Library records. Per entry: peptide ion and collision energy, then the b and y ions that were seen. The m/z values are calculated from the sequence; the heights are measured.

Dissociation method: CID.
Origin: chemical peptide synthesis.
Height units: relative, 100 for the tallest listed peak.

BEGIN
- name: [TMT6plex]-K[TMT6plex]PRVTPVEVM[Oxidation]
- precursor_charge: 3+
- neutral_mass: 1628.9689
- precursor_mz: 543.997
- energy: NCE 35
1) 166.053=8 [y1+]
2) 265.122=9 [y2+]
3) 470.329=1 [b4++]
4) 473.755=1 [y8++]
5) 520.853=3 [b5++]
6) 522.281=10 [y9++]
7) 590.285=1 [y5+]
8) 618.913=15 [b7++]
9) 683.435=100 [b8++]
10) 684.481=49 [b2+]
11) 732.969=81 [b9++]
END

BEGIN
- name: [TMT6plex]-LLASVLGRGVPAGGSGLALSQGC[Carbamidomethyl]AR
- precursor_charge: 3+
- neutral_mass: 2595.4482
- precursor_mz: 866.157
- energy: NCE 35
1) 343.254=16 [b1+]
2) 406.187=2 [y3+]
3) 456.338=14 [b2+]
4) 463.208=6 [y4+]
5) 488.256=4 [y9++]
6) 516.766=4 [y10++]
7) 520.345=14 [b8++]
8) 527.375=13 [b3+]
9) 548.856=11 [b9++]
10) 560.282=1 [y11++]
11) 588.793=2 [y12++]
12) 591.267=7 [y5+]
13) 598.390=25 [b10++]
14) 614.407=18 [b4+]
15) 617.304=5 [y13++]
16) 646.916=11 [b11++]
17) 652.822=6 [y14++]
18) 678.299=21 [y6+]
19) 682.435=8 [b12++]
20) 701.349=22 [y15++]
21) 710.945=7 [b13++]
22) 713.476=13 [b5+]
23) 739.456=14 [b14++]
24) 750.883=1 [y16++]
25) 779.394=4 [y17++]
26) 782.972=18 [b15++]
27) 791.383=15 [y7+]
28) 811.483=15 [b16++]
29) 826.560=21 [b6+]
30) 857.444=25 [y18++]
31) 862.420=1 [y8+]
32) 868.025=6 [b17++]
33) 883.581=5 [b7+]
34) 885.955=15 [y19++]
35) 903.544=46 [b18++]
36) 942.497=20 [y20++]
37) 960.086=25 [b19++]
38) 975.504=9 [y9+]
39) 992.031=7 [y21++]
40) 1003.602=12 [b20++]
41) 1032.526=6 [y10+]
42) 1035.547=44 [y22++]
43) 1039.682=5 [b8+]
44) 1067.631=6 [b21++]
45) 1071.066=66 [y23++]
46) 1096.142=5 [b22++]
47) 1096.704=11 [b9+]
48) 1119.557=12 [y11+]
49) 1127.608=100 [y24++]
50) 1176.579=19 [y12+]
51) 1195.772=18 [b10+]
52) 1211.676=16 [b24++]
53) 1233.600=13 [y13+]
54) 1304.638=6 [y14+]
55) 1363.862=5 [b12+]
56) 1401.690=31 [y15+]
57) 1420.884=1 [b13+]
58) 1500.759=4 [y16+]
59) 1557.780=7 [y17+]
60) 1564.937=2 [b15+]
61) 1621.959=1 [b16+]
END

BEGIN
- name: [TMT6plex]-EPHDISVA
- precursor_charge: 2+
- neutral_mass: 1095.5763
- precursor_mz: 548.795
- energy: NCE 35
1) 276.155=1 [y3+]
2) 354.679=57 [b4++]
3) 359.213=11 [b1+]
4) 389.239=3 [y4+]
5) 411.221=100 [b5++]
6) 454.737=83 [b6++]
7) 456.266=1 [b2+]
8) 504.266=16 [y5+]
9) 593.324=7 [b3+]
10) 708.351=9 [b4+]
11) 738.378=4 [y7+]
12) 821.435=10 [b5+]
13) 908.468=3 [b6+]
END

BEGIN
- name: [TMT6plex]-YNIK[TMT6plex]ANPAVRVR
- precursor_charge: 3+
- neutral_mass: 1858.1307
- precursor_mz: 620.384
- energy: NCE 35
1) 349.227=1 [y6++]
2) 393.234=2 [b1+]
3) 489.313=7 [b4++]
4) 507.276=3 [b2+]
5) 524.831=8 [b5++]
6) 529.357=5 [y4+]
7) 581.853=20 [b6++]
8) 600.394=100 [y5+]
9) 630.379=2 [b7++]
10) 665.898=5 [b8++]
11) 676.938=2 [y10++]
12) 697.447=7 [y6+]
13) 715.432=7 [b9++]
14) 733.959=6 [y11++]
15) 793.483=9 [b10++]
16) 811.490=1 [y7+]
17) 843.017=12 [b11++]
18) 882.527=1 [y8+]
END

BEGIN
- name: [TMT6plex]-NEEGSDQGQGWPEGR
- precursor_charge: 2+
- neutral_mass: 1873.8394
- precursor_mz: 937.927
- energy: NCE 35
1) 344.213=6 [b1+]
2) 458.236=17 [y4+]
3) 473.256=13 [b2+]
4) 602.298=17 [b3+]
5) 644.315=5 [y5+]
6) 659.320=4 [b4+]
7) 701.337=11 [y6+]
8) 746.352=5 [b5+]
9) 829.395=3 [y7+]
10) 861.379=100 [b6+]
11) 886.417=10 [y8+]
12) 989.437=8 [b7+]
13) 1014.475=66 [y9+]
14) 1046.459=5 [b8+]
15) 1129.502=4 [y10+]
16) 1174.517=11 [b9+]
17) 1216.534=3 [y11+]
18) 1231.539=11 [b10+]
19) 1273.556=20 [y12+]
20) 1402.598=8 [y13+]
21) 1417.618=21 [b11+]
22) 1514.671=2 [b12+]
23) 1531.641=3 [y14+]
24) 1643.714=7 [b13+]
25) 1700.735=3 [b14+]
END

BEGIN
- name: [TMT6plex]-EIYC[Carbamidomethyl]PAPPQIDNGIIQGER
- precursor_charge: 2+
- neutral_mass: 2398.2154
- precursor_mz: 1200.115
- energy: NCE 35
1) 359.213=8 [b1+]
2) 361.183=2 [y3+]
3) 472.297=19 [b2+]
4) 489.242=3 [y4+]
5) 602.326=5 [y5+]
6) 635.360=26 [b3+]
7) 715.410=1 [y6+]
8) 718.878=6 [y13++]
9) 772.431=8 [y7+]
10) 795.391=42 [b4+]
11) 882.939=2 [y16++]
12) 886.474=66 [y8+]
13) 892.444=8 [b5+]
14) 963.481=78 [b6+]
15) 964.470=17 [y17++]
16) 1001.501=10 [y9+]
17) 1060.533=2 [b7+]
18) 1114.585=7 [y10+]
19) 1242.644=2 [y11+]
20) 1285.645=6 [b9+]
21) 1339.696=12 [y12+]
22) 1398.729=7 [b10+]
23) 1436.749=100 [y13+]
24) 1507.786=7 [y14+]
25) 1513.756=35 [b11+]
26) 1604.839=65 [y15+]
27) 1627.799=2 [b12+]
28) 1684.820=1 [b13+]
29) 1764.870=16 [y16+]
30) 1797.904=6 [b14+]
31) 1910.988=3 [b15+]
32) 1927.933=14 [y17+]
END

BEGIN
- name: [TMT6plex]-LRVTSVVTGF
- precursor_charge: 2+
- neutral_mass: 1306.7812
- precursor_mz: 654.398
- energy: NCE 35
1) 223.108=8 [y2+]
2) 324.155=12 [y3+]
3) 343.254=2 [b1+]
4) 393.755=11 [b5++]
5) 423.224=3 [y4+]
6) 443.290=38 [b6++]
7) 492.824=83 [b7++]
8) 499.355=4 [b2+]
9) 543.348=99 [b8++]
10) 571.858=100 [b9++]
11) 598.424=3 [b3+]
12) 699.471=4 [b4+]
13) 786.503=6 [b5+]
14) 885.572=42 [b6+]
15) 965.541=3 [y9+]
16) 984.640=84 [b7+]
17) 1085.688=13 [b8+]
18) 1142.709=8 [b9+]
END

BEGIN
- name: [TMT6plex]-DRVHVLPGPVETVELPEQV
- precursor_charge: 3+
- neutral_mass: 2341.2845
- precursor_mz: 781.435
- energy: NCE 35
1) 246.145=1 [y2+]
2) 418.751=2 [b5++]
3) 472.240=23 [y4+]
4) 475.293=5 [b6++]
5) 585.324=5 [y5+]
6) 650.390=2 [b10++]
7) 714.367=5 [y6+]
8) 765.435=3 [b12++]
9) 814.970=8 [b13++]
10) 879.491=40 [b14++]
11) 936.033=100 [b15++]
12) 949.578=1 [b6+]
13) 1049.081=18 [b17++]
14) 1113.110=2 [b18++]
15) 1393.721=2 [y13+]
END

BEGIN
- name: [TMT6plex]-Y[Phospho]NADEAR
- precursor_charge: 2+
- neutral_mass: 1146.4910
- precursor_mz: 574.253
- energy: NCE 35
1) 175.119=12 [y1+]
2) 246.156=44 [y2+]
3) 375.199=63 [y3+]
4) 473.200=10 [b1+]
5) 490.226=11 [y4+]
6) 561.263=8 [y5+]
7) 587.243=5 [b2+]
8) 658.280=10 [b3+]
9) 675.306=6 [y6+]
10) 773.307=100 [b4+]
11) 902.349=63 [b5+]
12) 973.387=22 [b6+]
END

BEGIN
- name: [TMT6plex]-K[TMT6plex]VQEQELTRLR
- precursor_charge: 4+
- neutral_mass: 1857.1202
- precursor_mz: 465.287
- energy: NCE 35
1) 175.119=19 [y1+]
2) 222.656=1 [y3++]
3) 263.164=1 [y6+++]
4) 273.180=2 [y4++]
5) 288.203=12 [y2+]
6) 294.218=14 [b1++]
7) 305.851=2 [y7+++]
8) 329.722=61 [y5++]
9) 343.752=19 [b2++]
10) 394.243=11 [y6++]
11) 407.781=33 [b3++]
12) 424.574=2 [y10+++]
13) 444.304=15 [y3+]
14) 458.272=41 [y7++]
15) 472.302=36 [b4++]
16) 522.793=13 [y8++]
17) 524.315=67 [b9+++]
18) 536.332=33 [b5++]
19) 545.352=9 [y4+]
20) 562.010=39 [b10+++]
21) 586.823=23 [y9++]
22) 587.428=13 [b1+]
23) 600.853=100 [b6++]
24) 636.357=16 [y10++]
25) 657.395=9 [b7++]
26) 658.436=8 [y5+]
27) 686.497=2 [b2+]
28) 707.919=4 [b8++]
29) 785.969=3 [b9++]
30) 787.478=4 [y6+]
END

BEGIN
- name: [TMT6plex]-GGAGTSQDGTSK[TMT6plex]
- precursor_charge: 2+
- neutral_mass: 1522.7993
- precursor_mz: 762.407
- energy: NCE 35
1) 287.192=3 [b1+]
2) 344.213=4 [b2+]
3) 376.276=7 [y1+]
4) 415.250=5 [b3+]
5) 463.308=9 [y2+]
6) 472.272=4 [b4+]
7) 564.355=2 [y3+]
8) 573.319=7 [b5+]
9) 621.377=99 [y4+]
10) 660.351=4 [b6+]
11) 736.404=7 [y5+]
12) 788.410=7 [b7+]
13) 864.462=3 [y6+]
14) 903.437=100 [b8+]
15) 951.494=9 [y7+]
16) 960.458=3 [b9+]
17) 1052.542=2 [y8+]
18) 1061.506=5 [b10+]
19) 1109.564=9 [y9+]
20) 1148.538=4 [b11+]
21) 1180.601=1 [y10+]
22) 1237.622=4 [y11+]
END

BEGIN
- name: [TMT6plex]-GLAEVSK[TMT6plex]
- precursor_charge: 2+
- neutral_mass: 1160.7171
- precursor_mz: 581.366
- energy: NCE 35
1) 287.192=32 [b1+]
2) 376.276=50 [y1+]
3) 400.276=62 [b2+]
4) 438.274=13 [y6++]
5) 463.308=71 [y2+]
6) 471.313=55 [b3+]
7) 562.376=93 [y3+]
8) 600.355=100 [b4+]
9) 691.419=65 [y4+]
10) 699.424=55 [b5+]
11) 762.456=94 [y5+]
12) 786.456=24 [b6+]
13) 875.540=29 [y6+]
END